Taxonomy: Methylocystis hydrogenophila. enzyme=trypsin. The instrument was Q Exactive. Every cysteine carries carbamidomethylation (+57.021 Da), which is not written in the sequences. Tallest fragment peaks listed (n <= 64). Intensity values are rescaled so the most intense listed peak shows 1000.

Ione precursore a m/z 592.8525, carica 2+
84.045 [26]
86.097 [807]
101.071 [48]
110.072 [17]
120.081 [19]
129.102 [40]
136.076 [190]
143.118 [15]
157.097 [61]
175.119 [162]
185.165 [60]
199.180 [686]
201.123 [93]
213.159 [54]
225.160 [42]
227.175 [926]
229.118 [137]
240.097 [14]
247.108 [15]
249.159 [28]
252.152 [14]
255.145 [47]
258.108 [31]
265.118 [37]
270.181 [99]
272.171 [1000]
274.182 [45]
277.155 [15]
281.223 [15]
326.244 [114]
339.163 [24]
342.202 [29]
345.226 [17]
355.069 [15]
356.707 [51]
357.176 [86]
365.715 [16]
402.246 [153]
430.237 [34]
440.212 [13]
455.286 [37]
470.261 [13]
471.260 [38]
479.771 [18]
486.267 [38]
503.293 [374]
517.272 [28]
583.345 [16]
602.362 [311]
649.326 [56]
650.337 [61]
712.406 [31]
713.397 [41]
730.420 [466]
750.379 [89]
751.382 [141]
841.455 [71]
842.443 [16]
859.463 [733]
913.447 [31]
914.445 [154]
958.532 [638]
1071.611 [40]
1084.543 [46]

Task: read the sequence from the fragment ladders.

The precursor ion at m/z 592.8525 carries charge 2+, so its neutral mass is 1183.690 Da.

y series, read from the C-terminus, starting from water plus a proton (19.018):
y1 175.119: +156.101 = R
y3 345.226: +170.107 = a mass that would fit A + V, or G + L/I
y4 402.246: +57.020 = G
y5 503.293: +101.047 = T
y6 602.362: +99.069 = V
y7 730.420: +128.058 = Q
y8 859.463: +129.043 = E
y9 958.532: +99.069 = V
y10 1071.611: +113.079 = L/I
The gap from the last y ion to the whole peptide (MH+) is 113.09, which corresponds to L/I

b series | from N-terminus | start H+ (1.007):
b2 227.175: +226.168 = perhaps L/I + L/I
b3 326.244: +99.069 = V
b4 455.286: +129.042 = E
b5 583.345: +128.059 = Q

Partial sequence: LLVEQVTG<170.107>R. I and L are not distinguished.

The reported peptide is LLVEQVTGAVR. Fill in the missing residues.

170.107: AV, 170.106 by calculation
The whole peptide comes to 1183.692 Da, against 1183.690 measured.

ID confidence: 0.99
Fragment ions: 84.045 [imm(E-H2O)]; 86.097 [imm(L/I)]; 101.071 [imm(Q)]; 175.119 [y1]; 185.165 [internal LV-CO]; 199.180 [a2]; 201.123 [internal VT]; 213.159 [internal LV]; 227.175 [b2]; 229.118 [internal VE]; 240.097 [internal EQ-H2O]; 252.152 [y5++]; 258.108 [internal EQ]; 326.244 [b3]; 342.202 [internal LVE]; 345.226 [y3]; 356.707 [y7-H2O++]; 357.176 [internal VEQ]; 365.715 [y7++]; 402.246 [y4]; 430.237 [y8++]; 455.286 [b4]; 470.261 [internal LVEQ]; 471.260 [y9-NH3++]; 479.771 [y9++]; 486.267 [y5-NH3]; 503.293 [y5]; 583.345 [b5]; 602.362 [y6]; 712.406 [y7-H2O]; 713.397 [y7-NH3]; 730.420 [y7]; 841.455 [y8-H2O]; 842.443 [y8-NH3]; 859.463 [y8]; 958.532 [y9]; 1071.611 [y10]